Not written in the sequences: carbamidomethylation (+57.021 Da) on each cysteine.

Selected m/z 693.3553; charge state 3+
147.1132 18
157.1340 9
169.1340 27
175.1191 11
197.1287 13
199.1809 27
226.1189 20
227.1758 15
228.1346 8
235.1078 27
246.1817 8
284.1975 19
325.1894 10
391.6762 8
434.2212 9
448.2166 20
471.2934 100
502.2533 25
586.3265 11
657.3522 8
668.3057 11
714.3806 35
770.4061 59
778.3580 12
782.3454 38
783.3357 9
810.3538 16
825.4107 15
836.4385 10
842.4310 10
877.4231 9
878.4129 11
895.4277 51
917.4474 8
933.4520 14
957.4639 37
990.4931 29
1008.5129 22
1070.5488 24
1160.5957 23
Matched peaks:
* 147.1132 = y1 +K
* 246.1817 = y2 +V
* 471.2934 = y4 +PQ
* 586.3265 = y5 +D
* 657.3522 = y6 +A
* 714.3806 = y7 +G
* 842.4310 = y8 +Q
* 957.4639 = y9 +D
* 1070.5488 = y10 +L
* 668.3057 = b7
* 782.3454 = b8 +N
* 391.6762 = b8^2
* 895.4277 = b9 +L
* 448.2166 = b9^2
* 1008.5129 = b10 +L
* 825.4107 = y8-NH3
* 877.4231 = b9-H2O
* 990.4931 = b10-H2O
* 199.1809 = int LL-CO
* 226.1189 = int PQ
* 227.1758 = int LL
* 228.1346 = int NL
* 325.1894 = int PQV
ID: GN[Deamidated]HASTVNLLLDQGADPQVK [80%] or GNHASTVN[Deamidated]LLLDQGADPQVK [10%]
The site of the modification is ambiguous.

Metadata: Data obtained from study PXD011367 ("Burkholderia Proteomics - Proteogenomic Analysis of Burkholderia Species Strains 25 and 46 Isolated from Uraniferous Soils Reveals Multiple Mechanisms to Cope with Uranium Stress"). The sample was sourced from Burkholderia sp. H5.7(2011). Sample conditions: strain: SRS-46; genome: SAMN08567954; material: cells; treatment: uranyl nitrate; dose: 1000 µM uranium; time: 1 day; medium: 4 M medium with 0.04% yeast extract. Digestion of the proteins employed trypsin. The data come from Q Exactive.